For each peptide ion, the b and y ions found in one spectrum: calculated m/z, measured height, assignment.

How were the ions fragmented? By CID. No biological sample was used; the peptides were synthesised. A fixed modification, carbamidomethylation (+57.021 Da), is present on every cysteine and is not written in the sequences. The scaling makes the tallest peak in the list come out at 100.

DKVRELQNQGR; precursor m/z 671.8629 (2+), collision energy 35
[343.1976, 1%] "b3"
[474.2419, 2%] "y4"
[499.2987, 2%] "b4"
[500.7678, 2%] "y8^2+"
[550.3020, 3%] "y9^2+"
[584.8071, 2%] "b10^2+"
[602.3005, 2%] "y5"
[614.3495, 100%] "y10^2+"
[628.3413, 2%] "b5"
[715.3846, 6%] "y6"
[741.4254, 1%] "b6"
[844.4272, 7%] "y7"
[869.4839, 3%] "b7"
[983.5269, 4%] "b8"
[1168.6069, 2%] "b10"

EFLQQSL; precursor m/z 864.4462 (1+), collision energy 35
[277.1183, 7%] "b2"
[347.1925, 16%] "y3"
[390.2024, 8%] "b3"
[475.2511, 26%] "y4"
[518.2609, 29%] "b4"
[588.3351, 36%] "y5"
[646.3195, 100%] "b5"
[733.3515, 93%] "b6"
[735.4036, 2%] "y6"

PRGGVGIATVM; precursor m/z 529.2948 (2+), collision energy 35
[249.1267, 42%] "y2"
[254.1611, 27%] "b2"
[319.1927, 8%] "b7^2+"
[350.1744, 12%] "y3"
[354.7112, 23%] "b8^2+"
[405.2350, 96%] "b9^2+"
[421.2115, 23%] "y4"
[454.7693, 100%] "b10^2+"
[467.2725, 23%] "b5"
[637.3780, 73%] "b7"
[708.4152, 69%] "b8"
[804.4284, 4%] "y9"
[809.4628, 73%] "b9"
[908.5312, 31%] "b10"

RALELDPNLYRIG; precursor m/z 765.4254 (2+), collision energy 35
[470.2722, 3%] "b4"
[671.3673, 7%] "b11^2+"
[698.3832, 96%] "b6"
[727.9094, 5%] "b12^2+"
[735.4148, 1%] "y6"
[832.4676, 100%] "y7"
[1022.5629, 2%] "b9"
[1060.5786, 2%] "y9"

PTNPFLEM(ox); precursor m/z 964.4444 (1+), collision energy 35
[295.0958, 2%] "y2"
[313.1506, 4%] "b3"
[408.1799, 5%] "y3"
[410.2034, 1%] "b4"
[555.2483, 4%] "y4"
[557.2719, 11%] "b5"
[652.3011, 100%] "y5"
[670.3559, 35%] "b6"
[766.3440, 17%] "y6"
[799.3985, 68%] "b7"
[867.3917, 1%] "y7"

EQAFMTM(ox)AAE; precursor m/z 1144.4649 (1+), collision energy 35
[437.1701, 2%] "y4"
[538.2177, 15%] "y5"
[607.2545, 3%] "b5"
[669.2582, 23%] "y6"
[708.3021, 9%] "b6"
[816.3267, 18%] "y7"
[855.3375, 22%] "b7"
[887.3638, 17%] "y8"
[926.3746, 42%] "b8"
[997.4117, 100%] "b9"
[1015.4223, 2%] "y9"

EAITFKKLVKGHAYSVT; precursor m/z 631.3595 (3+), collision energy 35
[469.2293, 5%] "y4"
[515.8184, 5%] "b9^2+"
[537.8007, 5%] "y10^2+"
[579.8659, 98%] "b10^2+"
[677.3253, 5%] "y6"
[712.4246, 10%] "b13^2+"
[734.3468, 2%] "y7"
[739.4299, 5%] "y13^2+"
[789.9537, 17%] "y14^2+"
[793.9563, 33%] "b14^2+"
[837.4723, 38%] "b15^2+"
[846.4958, 12%] "y15^2+"
[862.4418, 2%] "y8"
[887.0065, 100%] "b16^2+"

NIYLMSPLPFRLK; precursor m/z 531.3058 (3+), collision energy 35
[228.1343, 6%] "b2"
[391.1976, 2%] "b3"
[479.2976, 2%] "y8^2+"
[544.8179, 5%] "y9^2+"
[601.3599, 10%] "y10^2+"
[660.4191, 1%] "y5"
[682.8916, 100%] "y11^2+"

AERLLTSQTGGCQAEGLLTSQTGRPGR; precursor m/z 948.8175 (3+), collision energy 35
[322.1854, 4%] "y6^2+"
[329.1932, 26%] "y3"
[357.1881, 11%] "b3"
[386.2146, 7%] "y7^2+"
[429.7307, 8%] "y8^2+"
[450.2509, 1%] "b8^2+"
[470.2722, 7%] "b4"
[480.2545, 11%] "y9^2+"
[485.2943, 3%] "y4"
[529.2855, 3%] "b10^2+"
[536.7965, 6%] "y10^2+"
[542.3157, 6%] "y5"
[557.7962, 1%] "b11^2+"
[583.3562, 25%] "b5"
[593.3386, 3%] "y11^2+"
[621.8493, 99%] "y12^2+"
[637.8115, 3%] "b12^2+"
[643.3634, 6%] "y6"
[684.4039, 17%] "b6"
[686.3706, 8%] "y13^2+"
[701.8408, 7%] "b13^2+"
[721.8892, 11%] "y14^2+"
[737.3594, 7%] "b14^2+"
[771.4359, 24%] "b7"
[785.9185, 12%] "y15^2+"
[801.8807, 6%] "b15^2+"
[830.3914, 7%] "b16^2+"
[858.4540, 15%] "y8"
[865.9338, 8%] "y16^2+"
[886.9334, 12%] "b17^2+"
[894.4445, 12%] "y17^2+"
[899.4945, 75%] "b8"
[922.9552, 44%] "y18^2+"
[943.4755, 3%] "b18^2+"
[959.5017, 8%] "y9"
[973.4791, 29%] "y19^2+"
[993.9993, 6%] "b19^2+"
[1000.5422, 14%] "b9"
[1037.5083, 17%] "y20^2+"
[1057.5636, 14%] "b10"
[1072.5858, 17%] "y10"
[1081.0244, 49%] "y21^2+"
[1101.5446, 1%] "b21^2+"
[1114.5851, 17%] "b11"
[1131.5482, 68%] "y22^2+"
[1152.0685, 3%] "b22^2+"
[1180.5792, 8%] "b23^2+"
[1185.6698, 7%] "y11"
[1188.0902, 25%] "y23^2+"
[1242.6913, 14%] "y12"
[1244.6323, 93%] "y24^2+"
[1258.6298, 100%] "b24^2+"
[1274.6157, 11%] "b12"
[1322.6829, 6%] "y25^2+"
[1335.6669, 26%] "b26^2+"
[1371.7339, 4%] "y13"
[1402.6743, 10%] "b13"
[1442.7710, 3%] "y14"
[1473.7114, 11%] "b14"
[1602.7540, 42%] "b15"
[1659.7755, 6%] "b16"
[1772.8596, 7%] "b17"
[1885.9436, 4%] "b18"
[1986.9913, 1%] "b19"